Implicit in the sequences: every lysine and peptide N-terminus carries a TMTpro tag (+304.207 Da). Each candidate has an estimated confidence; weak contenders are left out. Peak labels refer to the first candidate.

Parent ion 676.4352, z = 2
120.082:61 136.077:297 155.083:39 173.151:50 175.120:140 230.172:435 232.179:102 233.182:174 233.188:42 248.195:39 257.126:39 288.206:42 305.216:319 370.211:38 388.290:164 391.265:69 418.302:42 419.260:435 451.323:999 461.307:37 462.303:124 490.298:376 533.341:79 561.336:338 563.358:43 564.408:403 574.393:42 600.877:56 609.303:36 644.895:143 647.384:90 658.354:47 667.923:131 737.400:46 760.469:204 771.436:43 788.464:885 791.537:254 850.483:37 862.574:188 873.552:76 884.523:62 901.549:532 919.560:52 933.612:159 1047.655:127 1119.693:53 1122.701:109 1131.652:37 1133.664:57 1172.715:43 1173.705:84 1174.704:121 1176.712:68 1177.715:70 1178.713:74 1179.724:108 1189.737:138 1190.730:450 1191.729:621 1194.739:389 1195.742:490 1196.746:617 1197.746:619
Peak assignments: 451.323 [y1 +K]; 564.408 [y2 +I]; 791.537 [y4 +NL]; 862.574 [y5 +A]; 933.612 [y6 +A]; 419.260 [b1 +N]; 490.298 [b2 +A]; 561.336 [b3 +A]; 788.464 [b5 +NL]; 901.549 [b6 +I]; 658.354 [b4-NH3]; 771.436 [b5-NH3]; 884.523 [b6-NH3]; 391.265 [a1]; 462.303 [a2]; 533.341 [a3]; 760.469 [a5]; 873.552 [a6]; 667.923 [parent-NH3 2+]; 257.126 [int. AAN]; 370.211 [int. AANL]; 305.216 [tag ion]
Best match: NAANLIK
Certainty: good, 95%
PTMs: only the fixed ones; Elemental formula: C48[13C]14H108N12[15N]4O16; Calculated monoisotopic mass: 1350.8480 Da; Bonds covered: 5 of 6; Source protein: cGMP-dependent protein kinase 1 (Prkg1, P0C605); Position in protein: 586-592; Protein's organism: Mus musculus; Order taken from the database: N4-L5

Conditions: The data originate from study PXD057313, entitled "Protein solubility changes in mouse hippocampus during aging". The material is from Mus musculus. Experimental condition: run type: fraction series; material: hippocampus; fraction: 9. Protein digestion was performed with trypsin. The spectra come from Orbitrap Exploris 480, and fragmentation was by HCD.